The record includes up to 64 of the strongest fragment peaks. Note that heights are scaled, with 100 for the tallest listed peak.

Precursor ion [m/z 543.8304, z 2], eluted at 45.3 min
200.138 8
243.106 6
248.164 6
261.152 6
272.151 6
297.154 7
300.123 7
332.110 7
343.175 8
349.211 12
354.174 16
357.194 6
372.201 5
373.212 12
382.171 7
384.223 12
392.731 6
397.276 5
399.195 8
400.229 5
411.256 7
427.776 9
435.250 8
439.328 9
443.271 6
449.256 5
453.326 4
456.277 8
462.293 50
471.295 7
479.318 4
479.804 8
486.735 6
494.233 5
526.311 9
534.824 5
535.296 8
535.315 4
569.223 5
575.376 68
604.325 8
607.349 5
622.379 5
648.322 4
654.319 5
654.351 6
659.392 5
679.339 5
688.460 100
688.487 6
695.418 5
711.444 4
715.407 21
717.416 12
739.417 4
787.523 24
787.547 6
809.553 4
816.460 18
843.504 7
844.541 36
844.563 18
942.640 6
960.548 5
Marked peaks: y2 (248.16); y3 (349.21); y4 (462.29); y5 (575.38); y6 (688.46); y7 (787.52); y8 (844.54); y9 2+ (479.80); b3 (243.11); b5 (399.20); y9-NH3 2+ (471.30); b5-NH3 (382.17); b7-H2O (607.35); precursor-H2O 2+ (534.82); precursor-NH3 2+ (535.32); internal-NGVI (384.22); internal-VILI (439.33)
Potential peptides:
1. GANGVILITTK (50%)
2. GANGVIIITTK (50%)
Mass alone cannot separate the I and L versions.
Measured neutral mass: 1085.646 Da

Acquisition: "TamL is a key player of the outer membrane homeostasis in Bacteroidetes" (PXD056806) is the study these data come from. The biological material was derived from Flavobacterium johnsoniae. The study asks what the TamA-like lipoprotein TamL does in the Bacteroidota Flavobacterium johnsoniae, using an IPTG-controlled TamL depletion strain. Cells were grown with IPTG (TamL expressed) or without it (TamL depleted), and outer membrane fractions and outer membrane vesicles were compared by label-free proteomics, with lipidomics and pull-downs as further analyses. Experimental condition: medium: CYE medium. The digest was prepared with trypsin. The data come from timsTOF Pro.